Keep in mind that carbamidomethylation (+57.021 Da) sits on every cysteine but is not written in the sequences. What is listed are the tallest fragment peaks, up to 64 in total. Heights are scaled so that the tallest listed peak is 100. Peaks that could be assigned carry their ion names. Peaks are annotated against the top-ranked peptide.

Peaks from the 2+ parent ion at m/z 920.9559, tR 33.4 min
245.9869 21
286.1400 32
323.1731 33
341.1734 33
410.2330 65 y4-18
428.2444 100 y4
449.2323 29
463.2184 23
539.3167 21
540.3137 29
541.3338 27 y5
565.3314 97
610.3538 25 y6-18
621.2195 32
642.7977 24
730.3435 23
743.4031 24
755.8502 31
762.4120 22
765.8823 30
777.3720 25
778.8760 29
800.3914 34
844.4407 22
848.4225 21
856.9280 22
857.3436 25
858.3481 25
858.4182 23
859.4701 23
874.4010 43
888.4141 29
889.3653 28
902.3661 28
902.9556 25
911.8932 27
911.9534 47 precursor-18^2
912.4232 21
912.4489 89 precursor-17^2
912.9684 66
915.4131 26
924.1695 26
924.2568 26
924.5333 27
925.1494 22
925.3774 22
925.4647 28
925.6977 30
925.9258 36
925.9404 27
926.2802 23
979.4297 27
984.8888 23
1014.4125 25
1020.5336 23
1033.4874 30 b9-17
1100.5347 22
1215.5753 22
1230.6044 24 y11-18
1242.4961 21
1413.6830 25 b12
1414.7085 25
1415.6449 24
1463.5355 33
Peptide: ERPPLPACEYSLPSPK (60%)

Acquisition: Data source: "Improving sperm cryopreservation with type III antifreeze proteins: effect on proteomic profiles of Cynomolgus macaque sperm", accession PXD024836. Protein digestion was performed with trypsin. Spectra were acquired on timsTOF Pro.